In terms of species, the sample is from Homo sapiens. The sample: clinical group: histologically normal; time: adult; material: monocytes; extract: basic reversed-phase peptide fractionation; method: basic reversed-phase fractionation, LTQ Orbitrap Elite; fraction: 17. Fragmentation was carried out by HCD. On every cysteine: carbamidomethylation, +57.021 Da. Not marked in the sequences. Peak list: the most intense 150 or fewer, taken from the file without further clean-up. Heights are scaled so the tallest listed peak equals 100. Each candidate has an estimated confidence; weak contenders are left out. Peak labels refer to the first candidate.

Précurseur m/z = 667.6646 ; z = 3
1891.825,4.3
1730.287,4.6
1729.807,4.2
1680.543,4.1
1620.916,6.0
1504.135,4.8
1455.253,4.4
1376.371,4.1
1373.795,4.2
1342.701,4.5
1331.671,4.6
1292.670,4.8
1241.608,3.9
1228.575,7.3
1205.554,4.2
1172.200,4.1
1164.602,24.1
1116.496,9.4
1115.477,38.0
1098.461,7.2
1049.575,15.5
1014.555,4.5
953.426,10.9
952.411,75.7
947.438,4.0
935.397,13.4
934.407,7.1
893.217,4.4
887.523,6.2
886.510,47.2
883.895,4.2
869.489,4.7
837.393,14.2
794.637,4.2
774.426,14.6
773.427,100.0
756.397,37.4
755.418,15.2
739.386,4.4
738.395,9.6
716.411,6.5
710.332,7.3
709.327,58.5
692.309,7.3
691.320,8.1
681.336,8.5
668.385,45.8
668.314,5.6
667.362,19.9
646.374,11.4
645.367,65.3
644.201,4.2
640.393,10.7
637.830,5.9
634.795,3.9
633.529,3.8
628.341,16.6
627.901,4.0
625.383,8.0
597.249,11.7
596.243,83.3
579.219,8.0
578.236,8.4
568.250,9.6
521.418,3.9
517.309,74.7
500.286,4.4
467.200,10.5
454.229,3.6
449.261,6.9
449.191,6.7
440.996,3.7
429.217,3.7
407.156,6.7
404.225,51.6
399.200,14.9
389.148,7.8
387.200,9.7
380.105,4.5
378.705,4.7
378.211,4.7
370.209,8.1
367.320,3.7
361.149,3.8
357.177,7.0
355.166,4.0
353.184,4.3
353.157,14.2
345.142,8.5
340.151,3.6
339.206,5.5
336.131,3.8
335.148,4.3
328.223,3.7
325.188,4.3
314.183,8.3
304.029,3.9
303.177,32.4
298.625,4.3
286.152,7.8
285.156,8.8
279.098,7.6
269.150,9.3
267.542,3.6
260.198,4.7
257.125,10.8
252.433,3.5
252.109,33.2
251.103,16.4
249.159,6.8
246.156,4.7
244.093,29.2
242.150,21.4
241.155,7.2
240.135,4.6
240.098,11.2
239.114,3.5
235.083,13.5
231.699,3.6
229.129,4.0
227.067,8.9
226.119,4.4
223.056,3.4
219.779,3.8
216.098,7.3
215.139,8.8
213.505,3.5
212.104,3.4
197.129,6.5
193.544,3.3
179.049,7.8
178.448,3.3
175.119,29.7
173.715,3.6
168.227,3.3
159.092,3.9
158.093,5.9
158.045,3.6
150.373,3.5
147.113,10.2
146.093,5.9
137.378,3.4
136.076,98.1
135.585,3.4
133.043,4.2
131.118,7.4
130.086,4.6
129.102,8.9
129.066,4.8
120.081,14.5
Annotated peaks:
175.119  y1 +R
246.156  y2 +A
303.177  y3 +G
404.225  y4 +T
517.309  y5 +L
645.367  y6 +Q
773.427  y7 +Q
886.510  y8 +L
1049.575  y9 +Y
1164.602  y10 +D
1292.670  y11 +Q
252.109  b2 +NH
353.157  b3 +T
467.200  b4 +N
596.243  b5 +E
298.625  b5 2+
709.327  b6 +I
355.166  b6 2+
837.393  b7 +Q
952.411  b8 +D
1115.477  b9 +Y
158.093  y1-NH3
229.129  y2-NH3
286.152  y3-NH3
387.200  y4-NH3
500.286  y5-NH3
628.341  y6-NH3
314.183  y6-H2O 2+
755.418  y7-H2O
756.397  y7-NH3
378.211  y7-H2O 2+
378.705  y7-NH3 2+
869.489  y8-NH3
637.830  y11-H2O 2+
235.083  b2-NH3
335.148  b3-H2O
336.131  b3-NH3
449.191  b4-H2O
578.236  b5-H2O
579.219  b5-NH3
691.320  b6-H2O
934.407  b8-H2O
568.250  a5
681.336  a6
129.066  internal-GA
197.129  internal-LT-H2O
215.139  internal-LT
216.098  internal-TN
239.114  internal-HT
242.150  internal-IQ
244.093  internal-NE
251.103  internal-DY-CO
257.125  internal-QQ
279.098  internal-DY
345.142  internal-TNE
357.177  internal-NEI
370.209  internal-LQQ
407.156  internal-QDY
136.076  imm Y
597.249  b5 isotope
646.374  y6 isotope
710.332  b6 isotope
774.426  y7 isotope
Candidate: NHTNEIQDYLQQLTGAR, probability 0.99
Formula: C84H133N27O30
Explained intensity: 70%
Cleavages seen: 15 of 16
Neutral mass: 1999.972 Da